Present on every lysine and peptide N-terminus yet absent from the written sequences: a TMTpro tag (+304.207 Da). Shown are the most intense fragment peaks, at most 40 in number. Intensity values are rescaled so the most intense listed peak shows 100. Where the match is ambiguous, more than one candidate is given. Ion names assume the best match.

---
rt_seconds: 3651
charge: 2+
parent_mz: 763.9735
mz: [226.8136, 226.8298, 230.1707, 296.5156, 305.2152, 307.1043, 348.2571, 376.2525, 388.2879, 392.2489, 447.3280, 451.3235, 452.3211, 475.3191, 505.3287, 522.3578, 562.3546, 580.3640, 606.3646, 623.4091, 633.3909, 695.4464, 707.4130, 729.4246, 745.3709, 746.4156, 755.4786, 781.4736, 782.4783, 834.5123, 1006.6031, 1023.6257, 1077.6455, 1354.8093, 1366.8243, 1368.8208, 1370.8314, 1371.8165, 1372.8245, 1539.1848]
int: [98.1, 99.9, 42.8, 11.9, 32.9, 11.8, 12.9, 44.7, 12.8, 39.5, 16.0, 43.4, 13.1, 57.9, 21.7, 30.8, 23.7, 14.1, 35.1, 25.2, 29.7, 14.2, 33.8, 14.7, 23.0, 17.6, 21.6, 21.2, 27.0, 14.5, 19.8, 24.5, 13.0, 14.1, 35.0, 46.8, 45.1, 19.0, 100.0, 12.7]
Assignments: {"y(1) +K": 451.3235, "y(2) +A": 522.3578, "y(3) +T": 623.4091, "y(5) +SA": 781.4736, "b(1) +S": 392.2489, "b(2) +L": 505.3287, "b(3) +G": 562.3546, "b(4) +A": 633.3909, "whole tag": 305.2152}
Top hit: SLGALSATAK
Probability correct: 99%
Modified residues: only the fixed ones; Molecular formula: C55[13C]14H121N13[15N]4O20; Error: -0.0 ppm; Bonds covered: 8 of 9; Measured neutral mass: 1525.932 Da; Order taken from the database: S6-A7

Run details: Proteins were proteolysed with trypsin. Instrument used: Orbitrap Fusion Lumos.